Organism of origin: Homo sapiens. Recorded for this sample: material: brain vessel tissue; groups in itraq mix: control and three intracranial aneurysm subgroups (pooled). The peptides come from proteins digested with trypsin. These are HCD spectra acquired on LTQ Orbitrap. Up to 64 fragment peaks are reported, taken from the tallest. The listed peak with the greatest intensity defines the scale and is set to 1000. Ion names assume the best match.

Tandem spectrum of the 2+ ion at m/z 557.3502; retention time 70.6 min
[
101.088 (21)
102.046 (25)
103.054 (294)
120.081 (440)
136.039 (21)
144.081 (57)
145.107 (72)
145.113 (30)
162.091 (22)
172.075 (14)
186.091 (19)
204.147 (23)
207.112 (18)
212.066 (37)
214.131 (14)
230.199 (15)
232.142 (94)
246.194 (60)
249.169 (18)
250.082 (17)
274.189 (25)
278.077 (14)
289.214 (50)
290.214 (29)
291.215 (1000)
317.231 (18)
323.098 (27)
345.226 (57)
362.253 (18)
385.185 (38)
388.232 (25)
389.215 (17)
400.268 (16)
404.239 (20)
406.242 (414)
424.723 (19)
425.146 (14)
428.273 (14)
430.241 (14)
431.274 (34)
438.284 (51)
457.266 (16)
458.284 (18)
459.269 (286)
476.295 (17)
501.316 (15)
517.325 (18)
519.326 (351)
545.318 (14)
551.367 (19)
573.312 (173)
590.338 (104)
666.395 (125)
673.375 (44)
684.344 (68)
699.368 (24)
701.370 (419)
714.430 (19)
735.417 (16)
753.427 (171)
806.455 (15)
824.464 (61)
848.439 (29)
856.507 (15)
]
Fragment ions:
m/z 291.215: y1 +K[iTRAQ4plex]
m/z 438.284: y2 +F
m/z 551.367: y3 +L
m/z 714.430: y4 +Y
m/z 856.507: y6 +AA
m/z 400.268: b3 +[iTRAQ4plex]-IAA
m/z 274.189: y1-NH3
m/z 545.318: b4-H2O
m/z 230.199: a1
m/z 120.081: immonium F
Candidates:
  [iTRAQ4plex]-IAAYLFK[iTRAQ4plex], confident
Modifications: an iTRAQ 4-plex tag on the N-terminus and an iTRAQ 4-plex tag on K7
Elemental formula: C50[13C]6H88N10[15N]2O11
Theoretical neutral mass: 1112.6838 Da
Precursor error: +1.9 ppm
Bond coverage: 5 of 6
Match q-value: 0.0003
Source protein: Clathrin heavy chain 1 (CLTC, Q00610)
Residues: 1510-1516
Species: Homo sapiens
Neutral mass: 1112.686 Da
Order taken from the database: none